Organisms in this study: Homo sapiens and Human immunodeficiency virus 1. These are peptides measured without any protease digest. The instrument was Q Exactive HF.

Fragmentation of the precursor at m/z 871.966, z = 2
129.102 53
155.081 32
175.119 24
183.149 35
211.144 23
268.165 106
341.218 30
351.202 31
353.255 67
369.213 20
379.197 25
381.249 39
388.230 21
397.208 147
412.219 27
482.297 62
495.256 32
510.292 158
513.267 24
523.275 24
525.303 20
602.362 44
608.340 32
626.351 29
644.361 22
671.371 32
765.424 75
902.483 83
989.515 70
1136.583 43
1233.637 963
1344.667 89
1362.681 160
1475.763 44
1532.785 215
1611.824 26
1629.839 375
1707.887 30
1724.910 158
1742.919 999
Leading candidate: LPGLEPFSHYTLNVR
Chance of being right: 0.99
Modifications: none
Molecular formula: C81H123N21O22
Monoisotopic mass: 1741.9152 Da
Backbone bonds with an ion: 12 of 14
Protein: Neuronal cell adhesion molecule (NRCAM, Q92823)
Species: Homo sapiens
Residues whose order the peaks leave open: T11-L12, N13-V14
Peak annotations: {"155.081": "int PG", "175.119": "y1", "183.149": "a2", "211.144": "b2", "268.165": "b3", "353.255": "a4", "381.249": "b4", "388.230": "y3", "397.208": "int PGLE", "482.297": "a5", "510.292": "b5", "602.362": "y5", "765.424": "y6", "902.483": "y7", "989.515": "y8", "1136.583": "y9", "1233.637": "y10", "1344.667": "y11-H2O", "1362.681": "y11", "1475.763": "y12", "1532.785": "y13", "1611.824": "y14-H2O", "1629.839": "y14", "1742.919": "prec"}